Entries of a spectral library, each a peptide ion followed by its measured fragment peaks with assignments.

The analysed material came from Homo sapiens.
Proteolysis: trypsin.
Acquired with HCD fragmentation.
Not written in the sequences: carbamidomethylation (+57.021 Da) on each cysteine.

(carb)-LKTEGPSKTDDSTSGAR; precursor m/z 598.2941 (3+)
[127.086,6%] <int GP-CO>
[129.102,100%] <a1>
[143.081,3%]
[147.112,5%]
[155.081,5%] <int GP>
[157.097,8%] <b1>
[167.081,3%]
[171.076,10%]
[175.118,12%] <y1>
[203.102,3%] <int TE-CO>
[216.133,5%] <int SK>
[224.102,3%] <int GPS-H2O>
[231.097,3%] <int TE>
[242.113,4%] <int GPS>
[242.186,14%]
[268.165,9%] <b2-NH3>
[300.118,6%]
[303.177,3%] <y3>
[313.187,6%] <int PSK>
[324.201,4%]
[343.233,4%]
[353.143,3%]
[370.208,7%] <int GPSK>
[386.238,6%] <b3>
[390.209,9%] <y4>
[416.211,3%] <int KTEG>
[491.256,9%] <y5>
[519.244,4%] <y10++>
[519.744,5%] <y10++ M+1>
[534.232,6%]
[540.257,4%]
[546.261,7%] <y16+++>
[554.299,4%]
[563.268,4%]
[578.288,31%] <y6>
[582.286,3%]
[584.279,5%]
[600.296,7%]
[602.278,3%] <y12-H2O++>
[611.287,13%] <y12++>
[630.788,4%] <y13-H2O++>
[631.292,5%] <y13-H2O++ M+1>
[639.798,45%] <y13++>
[689.321,3%]
[693.313,21%] <y7>
[695.316,11%] <y14-H2O++>
[704.317,18%] <y14++>
[728.323,4%]
[728.391,4%]
[745.838,7%]
[746.335,7%] <y15-NH3++>
[754.843,37%] <y15++>
[756.324,3%]
[808.342,22%] <y8>
[809.882,4%] <b16++>
[818.889,12%] <y16++>
[891.371,5%] <y9-H2O>
[895.391,4%]
[909.389,44%] <y9>
[931.392,4%]
[1037.476,5%] <y10>
[1124.520,7%] <y11>
[1221.563,4%] <y12>
[1278.586,6%] <y13>
Confidence: 99%

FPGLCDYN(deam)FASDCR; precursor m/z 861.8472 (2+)
[110.071,6%]
[120.081,44%] <immonium F>
[133.043,5%] <immonium C(cam)>
[136.075,23%] <immonium Y>
[147.076,4%]
[147.112,5%]
[153.102,5%]
[155.081,21%] <int PG>
[166.053,19%]
[169.096,7%]
[173.092,5%]
[175.118,14%] <y1>
[197.128,10%]
[201.123,12%]
[215.138,10%]
[217.133,23%] <a2>
[243.132,5%]
[245.128,14%] <b2>
[265.120,18%]
[268.165,24%] <int PGL>
[302.149,23%] <b3>
[335.149,100%] <y2>
[387.238,24%] <a4>
[415.232,6%] <b4>
[468.186,5%]
[537.207,17%] <y4>
[543.219,14%] <int PGLCD>
[584.226,5%]
[608.245,14%] <y5>
[638.292,5%]
[640.285,6%]
[640.421,5%]
[690.280,6%] <b6>
[696.312,5%]
[704.802,6%]
[709.321,16%]
[755.307,27%] <y6>
[787.823,22%]
[788.314,72%] <y13++>
[822.405,15%]
[828.386,6%]
[852.857,15%]
[853.345,5%] <b7>
[869.350,4%]
[870.334,13%] <y7>
[903.436,5%]
[935.485,6%]
[952.459,5%]
[1011.558,6%]
[1032.407,4%]
[1033.409,21%] <y8>
[1043.500,5%]
[1081.594,5%]
[1082.588,9%]
[1148.431,13%] <y9>
[1149.422,14%]
[1167.439,12%]
[1208.594,10%]
[1257.586,5%]
[1307.448,4%]
[1308.471,31%] <y10>
[1388.528,5%] <b12>
[1408.591,5%]
[1478.566,20%] <y12>
Confidence: 99%